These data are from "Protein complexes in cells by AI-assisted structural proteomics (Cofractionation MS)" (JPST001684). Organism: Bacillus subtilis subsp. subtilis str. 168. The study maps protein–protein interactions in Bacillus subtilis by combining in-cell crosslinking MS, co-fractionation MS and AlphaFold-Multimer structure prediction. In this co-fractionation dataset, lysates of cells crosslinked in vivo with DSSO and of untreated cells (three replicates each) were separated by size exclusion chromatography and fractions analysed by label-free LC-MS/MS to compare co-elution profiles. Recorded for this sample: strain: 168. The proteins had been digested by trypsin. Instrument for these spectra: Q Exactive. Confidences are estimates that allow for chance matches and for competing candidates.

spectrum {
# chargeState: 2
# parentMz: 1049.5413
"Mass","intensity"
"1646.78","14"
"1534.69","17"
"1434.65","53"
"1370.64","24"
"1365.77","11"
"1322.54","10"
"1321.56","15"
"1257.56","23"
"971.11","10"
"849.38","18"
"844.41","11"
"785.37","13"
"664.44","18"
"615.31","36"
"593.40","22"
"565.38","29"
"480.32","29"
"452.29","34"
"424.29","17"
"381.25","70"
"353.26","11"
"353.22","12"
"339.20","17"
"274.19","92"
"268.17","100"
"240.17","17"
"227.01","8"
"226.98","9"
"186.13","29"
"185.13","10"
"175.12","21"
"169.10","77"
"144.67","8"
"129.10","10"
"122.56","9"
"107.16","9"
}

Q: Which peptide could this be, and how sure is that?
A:
  LAPAVLVIEDIDSM(ox)PEDVR (secure, 99%)

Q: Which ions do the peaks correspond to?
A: 268.17: internal PAV, 274.19: y2, 381.25: internal PAVL, 1434.65: y12, 615.31: y5, 452.29: b5, 565.38: b6, 480.32: internal PAVLV, 1370.64: y12-64, 1257.56: y11-64, 175.12: y1, 849.38: y7, 664.44: b7, 339.20: internal APAV, 424.29: a5, 1321.56: y11, 1646.78: y14, 785.37: y7-64, 353.22: b4, 185.13: b2

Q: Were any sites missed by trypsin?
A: None were missed.

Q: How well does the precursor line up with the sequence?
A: The theoretical m/z is 1049.5405, which gives an error of +0.8 ppm.

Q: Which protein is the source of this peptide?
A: Uncharacterized ATPase YjoB (yjoB, O34703), residues 272 to 290.